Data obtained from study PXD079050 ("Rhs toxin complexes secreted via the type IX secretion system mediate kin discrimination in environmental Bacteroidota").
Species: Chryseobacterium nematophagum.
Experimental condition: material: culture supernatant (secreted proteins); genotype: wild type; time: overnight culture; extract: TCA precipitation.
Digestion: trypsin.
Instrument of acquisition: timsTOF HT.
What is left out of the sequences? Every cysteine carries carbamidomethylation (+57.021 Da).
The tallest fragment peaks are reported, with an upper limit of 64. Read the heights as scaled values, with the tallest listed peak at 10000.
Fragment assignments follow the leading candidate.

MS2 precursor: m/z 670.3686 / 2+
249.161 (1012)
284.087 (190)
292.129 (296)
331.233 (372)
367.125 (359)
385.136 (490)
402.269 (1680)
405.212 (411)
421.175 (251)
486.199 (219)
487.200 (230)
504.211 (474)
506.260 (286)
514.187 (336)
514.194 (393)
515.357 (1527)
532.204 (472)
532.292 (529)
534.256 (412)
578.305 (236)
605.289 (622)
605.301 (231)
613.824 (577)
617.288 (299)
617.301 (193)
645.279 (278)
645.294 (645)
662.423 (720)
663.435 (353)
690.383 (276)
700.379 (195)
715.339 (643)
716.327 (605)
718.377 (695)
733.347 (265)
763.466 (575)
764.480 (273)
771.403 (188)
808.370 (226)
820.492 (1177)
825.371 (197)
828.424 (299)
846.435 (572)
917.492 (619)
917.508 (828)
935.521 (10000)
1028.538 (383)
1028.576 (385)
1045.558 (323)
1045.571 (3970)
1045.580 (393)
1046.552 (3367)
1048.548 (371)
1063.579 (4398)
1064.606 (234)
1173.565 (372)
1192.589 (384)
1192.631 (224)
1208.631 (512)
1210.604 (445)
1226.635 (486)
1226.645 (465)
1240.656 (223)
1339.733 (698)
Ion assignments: 331.233 is y3 +LAK, 402.269 is y4 +A, 515.357 is y5 +I, 662.423 is y6 +F, 763.466 is y7 +T, 820.492 is y8 +G, 935.521 is y9 +N(deam), 1063.579 is y10 +Q, 532.292 is y10++, 1226.645 is y11 +Y, 613.824 is y11++, 405.212 is b3 +IYQ, 825.371 is b7, 917.508 is y9-H2O, 1045.571 is y10-H2O, 1046.552 is y10-NH3, 1208.631 is y11-H2O, 605.301 is y11-NH3++, 249.161 is a2, 292.129 is internal YQ, 421.175 is internal N(deam)GTF
Proposed peptides:
  IYQN(deam)GTFIALAK - 0.99
Mods: deamidation on N4
Monoisotopic mass: 1338.7184 Da
Mass error: +3.2 ppm
Matched intensity: 67%
Protein: T9SS C-terminal target domain-containing protein (D1632_14110, A0A3M7L9R1)